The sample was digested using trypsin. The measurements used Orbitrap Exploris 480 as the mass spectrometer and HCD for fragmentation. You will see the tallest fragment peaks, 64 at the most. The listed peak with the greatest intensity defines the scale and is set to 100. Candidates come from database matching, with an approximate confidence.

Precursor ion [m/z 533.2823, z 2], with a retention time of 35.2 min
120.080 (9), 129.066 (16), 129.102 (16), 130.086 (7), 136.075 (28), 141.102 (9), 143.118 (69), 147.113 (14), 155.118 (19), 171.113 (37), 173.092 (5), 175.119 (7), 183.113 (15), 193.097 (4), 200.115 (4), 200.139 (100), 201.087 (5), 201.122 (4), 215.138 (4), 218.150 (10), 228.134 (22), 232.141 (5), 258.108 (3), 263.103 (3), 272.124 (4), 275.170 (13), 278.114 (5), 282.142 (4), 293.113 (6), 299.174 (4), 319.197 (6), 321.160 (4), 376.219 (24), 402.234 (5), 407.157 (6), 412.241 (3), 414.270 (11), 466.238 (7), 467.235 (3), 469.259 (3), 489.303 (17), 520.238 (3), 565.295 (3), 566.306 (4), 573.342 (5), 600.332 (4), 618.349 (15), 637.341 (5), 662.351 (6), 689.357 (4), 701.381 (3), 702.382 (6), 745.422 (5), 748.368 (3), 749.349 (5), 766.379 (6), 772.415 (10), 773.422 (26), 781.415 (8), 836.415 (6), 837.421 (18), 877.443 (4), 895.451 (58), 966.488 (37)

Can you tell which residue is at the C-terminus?
Lysine, i.e. K.

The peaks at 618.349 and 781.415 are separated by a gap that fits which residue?
The interval measures 163.066 and matches tyrosine (Y), residue mass 163.063.

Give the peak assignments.
internal-AG 129.07, y1-H2O 129.10, y1-NH3 130.09, immonium Y 136.08, a2 143.12, y1 147.11, b2 171.11, a3 200.14, y2-NH3 201.12, internal-LT 215.14, y2 218.15, b3 228.13, y3 275.17, internal-GGY 278.11, internal-YE 293.11, y4 376.22, internal-GGYE 407.16, y5 489.30, y6-H2O 600.33, y6 618.35, y7 781.42, y9-H2O 877.44, y9 895.45, y10 966.49

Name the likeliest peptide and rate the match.
VAGGYELTGAK (0.99)

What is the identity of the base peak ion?
Identity of m/z 200.139: a3 - the first 3 residues (VAG), charge 1+, minus CO.

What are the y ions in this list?
y1, y2, y3, y4, y5, y6, y7, y9 and y10.